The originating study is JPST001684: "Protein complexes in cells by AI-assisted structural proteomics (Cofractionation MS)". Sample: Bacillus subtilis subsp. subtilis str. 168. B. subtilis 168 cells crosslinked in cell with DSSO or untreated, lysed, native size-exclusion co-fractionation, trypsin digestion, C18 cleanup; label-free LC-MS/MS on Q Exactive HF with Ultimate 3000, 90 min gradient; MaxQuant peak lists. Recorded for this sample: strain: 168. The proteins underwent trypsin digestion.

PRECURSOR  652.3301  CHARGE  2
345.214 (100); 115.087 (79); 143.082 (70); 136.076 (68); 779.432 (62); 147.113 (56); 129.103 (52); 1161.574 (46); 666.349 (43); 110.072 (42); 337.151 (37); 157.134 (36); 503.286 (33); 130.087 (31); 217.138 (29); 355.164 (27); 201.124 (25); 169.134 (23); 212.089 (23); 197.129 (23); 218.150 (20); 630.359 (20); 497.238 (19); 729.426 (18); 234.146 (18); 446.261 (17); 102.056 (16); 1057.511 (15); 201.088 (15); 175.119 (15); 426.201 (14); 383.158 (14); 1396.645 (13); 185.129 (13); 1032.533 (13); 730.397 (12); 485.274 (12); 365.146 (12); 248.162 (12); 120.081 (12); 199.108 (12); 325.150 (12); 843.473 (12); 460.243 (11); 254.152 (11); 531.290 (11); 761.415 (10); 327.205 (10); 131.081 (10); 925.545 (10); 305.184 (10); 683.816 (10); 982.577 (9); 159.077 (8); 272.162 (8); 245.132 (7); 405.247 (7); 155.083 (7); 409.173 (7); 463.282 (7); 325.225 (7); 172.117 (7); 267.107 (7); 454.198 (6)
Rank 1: AAEN(-nh3)GVLYGTPTK
Estimated confidence: more likely than not, 70%
Neutral mass: 1302.646 Da
Peak labels: 147.113 = y1, 248.162 = y2, 345.214 = y3, 446.261 = y4, 503.286 = y5, 666.349 = y6, 779.432 = y7, 1032.533 = y10, 1161.574 = y11, 143.082 = b2, 129.103 = y1-H2O, 130.087 = y1-NH3, 327.205 = y3-H2O, 485.274 = y5-H2O, 761.415 = y7-H2O, 115.087 = a2, 131.081 = internal-GT-CO, 159.077 = internal-GT, 199.108 = internal-TP, 201.088 = internal-AE, 383.158 = internal-EN(-nh3)GV, 102.056 = imm. E, 136.076 = imm. Y